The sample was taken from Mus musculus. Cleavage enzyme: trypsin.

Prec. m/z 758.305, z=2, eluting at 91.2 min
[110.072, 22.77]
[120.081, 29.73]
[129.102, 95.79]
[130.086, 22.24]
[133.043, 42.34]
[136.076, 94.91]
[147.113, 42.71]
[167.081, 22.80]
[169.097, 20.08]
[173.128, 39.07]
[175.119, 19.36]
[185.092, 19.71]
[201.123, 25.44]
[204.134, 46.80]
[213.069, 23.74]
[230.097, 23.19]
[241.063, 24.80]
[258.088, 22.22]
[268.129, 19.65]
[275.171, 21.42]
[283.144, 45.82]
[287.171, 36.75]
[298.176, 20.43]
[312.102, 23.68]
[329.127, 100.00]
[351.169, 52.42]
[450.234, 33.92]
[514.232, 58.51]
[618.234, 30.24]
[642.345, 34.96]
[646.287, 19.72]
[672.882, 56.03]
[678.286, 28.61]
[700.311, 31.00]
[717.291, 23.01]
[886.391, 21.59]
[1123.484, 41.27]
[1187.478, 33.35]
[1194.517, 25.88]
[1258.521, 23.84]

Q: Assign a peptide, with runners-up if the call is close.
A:
#1 C[+57.0215]PAGEDWWYM[+15.9949]GK (confidence 0.99)

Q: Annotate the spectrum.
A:
y1-H2O	129.102
y1-NH3	130.086
a1	133.043
imm(Y)	136.076
y1	147.113
int PA	169.097
y2	204.134
a2	230.097
b2	258.088
y3-CH4SO	287.171
b3	329.127
y3	351.169
y4-CH4SO	450.234
y4	514.232
y11-CH4SO++	646.287
y11++	678.286
y5	700.311
y6	886.391
y9-CH4SO	1123.484
y9	1187.478
y10-CH4SO	1194.517
y10	1258.521

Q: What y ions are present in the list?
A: y1, y2, y3, y4, y5, y6, y9, y10 and y11.

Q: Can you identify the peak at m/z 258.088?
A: That peak, m/z 258.088, is b2: the first 2 residues (CP), charge 1+.

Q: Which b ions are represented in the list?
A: b2 and b3.